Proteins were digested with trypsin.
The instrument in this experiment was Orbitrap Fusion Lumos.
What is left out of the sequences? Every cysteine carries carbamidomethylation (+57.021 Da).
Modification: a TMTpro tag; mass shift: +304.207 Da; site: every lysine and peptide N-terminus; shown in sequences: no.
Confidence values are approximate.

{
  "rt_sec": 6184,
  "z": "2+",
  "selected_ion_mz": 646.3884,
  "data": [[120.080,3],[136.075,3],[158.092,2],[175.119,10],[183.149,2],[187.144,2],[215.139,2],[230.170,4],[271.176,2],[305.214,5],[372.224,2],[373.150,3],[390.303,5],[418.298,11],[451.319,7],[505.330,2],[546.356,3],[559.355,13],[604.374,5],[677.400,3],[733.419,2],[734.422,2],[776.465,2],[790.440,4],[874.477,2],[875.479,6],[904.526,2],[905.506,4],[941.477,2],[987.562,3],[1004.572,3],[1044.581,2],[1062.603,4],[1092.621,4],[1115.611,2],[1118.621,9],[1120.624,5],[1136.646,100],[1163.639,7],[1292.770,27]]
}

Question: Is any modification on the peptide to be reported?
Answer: Nope.

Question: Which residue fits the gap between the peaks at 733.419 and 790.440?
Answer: Here the gap is 57.021, a match for glycine (G) with its residue mass of 57.021.

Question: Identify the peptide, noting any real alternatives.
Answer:
1. IWEGLTLR (secure, 99%)

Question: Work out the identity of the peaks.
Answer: 559.355 is y5, 418.298 is b1, 175.119 is y1, 305.214 is whole tag, 604.374 is b2, 390.303 is a1, 790.440 is b4, 373.150 is int. WEG, 1004.572 is b6, 372.224 is y3-17, 874.477 is y7, 733.419 is b3, 158.092 is y1-17, 271.176 is y2-17

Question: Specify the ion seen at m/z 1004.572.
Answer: The m/z 1004.572 peak is b6, meaning the first 6 residues (IWEGLT), charge 1+.

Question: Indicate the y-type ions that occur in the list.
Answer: y1, y5 and y7.

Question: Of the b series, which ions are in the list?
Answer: b1, b2, b3, b4 and b6.